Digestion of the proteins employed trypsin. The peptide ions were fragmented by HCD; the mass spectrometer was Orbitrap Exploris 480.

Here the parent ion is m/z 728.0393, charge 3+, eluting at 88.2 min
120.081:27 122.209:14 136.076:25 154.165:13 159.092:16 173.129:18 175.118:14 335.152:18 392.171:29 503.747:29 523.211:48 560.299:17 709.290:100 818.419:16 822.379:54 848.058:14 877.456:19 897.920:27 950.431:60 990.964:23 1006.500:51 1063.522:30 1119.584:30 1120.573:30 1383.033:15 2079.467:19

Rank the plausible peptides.
1) VPHATGSLNELLQLWMGC[Carbamidomethyl]R | confident, 99%

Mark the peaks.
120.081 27 ?
122.209 14 ?
136.076 25 ?
154.165 13 ?
159.092 16 immonium W
173.129 18 ?
175.118 14 y1
335.152 18 y2
392.171 29 y3
503.747 29 b10^2
523.211 48 y4
560.299 17 b11^2
709.290 100 y5
818.419 16 ?
822.379 54 y6
848.058 14 ?
877.456 19 b9
897.920 27 ?
950.431 60 y7
990.964 23 ?
1006.500 51 b10
1063.522 30 y8
1119.584 30 b11
1120.573 30 ?
1383.033 15 ?
2079.467 19 ?